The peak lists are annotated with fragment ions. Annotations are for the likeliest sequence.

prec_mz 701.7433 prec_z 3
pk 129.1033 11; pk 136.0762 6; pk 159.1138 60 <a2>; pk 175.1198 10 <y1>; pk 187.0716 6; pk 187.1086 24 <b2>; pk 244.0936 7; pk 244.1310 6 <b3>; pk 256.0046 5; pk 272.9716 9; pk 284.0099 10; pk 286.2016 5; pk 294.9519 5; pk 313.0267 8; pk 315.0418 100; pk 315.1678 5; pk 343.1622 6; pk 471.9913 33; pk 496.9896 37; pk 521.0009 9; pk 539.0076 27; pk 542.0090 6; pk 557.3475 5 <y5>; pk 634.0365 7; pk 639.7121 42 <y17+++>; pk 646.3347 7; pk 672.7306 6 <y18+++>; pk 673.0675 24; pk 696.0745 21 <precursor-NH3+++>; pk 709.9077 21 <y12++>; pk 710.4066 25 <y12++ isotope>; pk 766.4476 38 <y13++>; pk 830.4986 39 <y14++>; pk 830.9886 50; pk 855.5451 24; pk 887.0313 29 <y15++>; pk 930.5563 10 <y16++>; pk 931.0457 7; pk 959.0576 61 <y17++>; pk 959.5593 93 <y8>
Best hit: SVGSIKINFTPRVFPTALR
Estimated confidence: 0.99
Modifications: none | Error: +3.8 ppm | Matched intensity: 54% | Bond coverage: 10 of 18 | Species: Homo sapiens | Residues the ladder does not order: N8-P11, R12-F14, P15-L18

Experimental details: The sample derives from Homo sapiens. The digest was prepared with trypsin. Precursor fragmentation: HCD.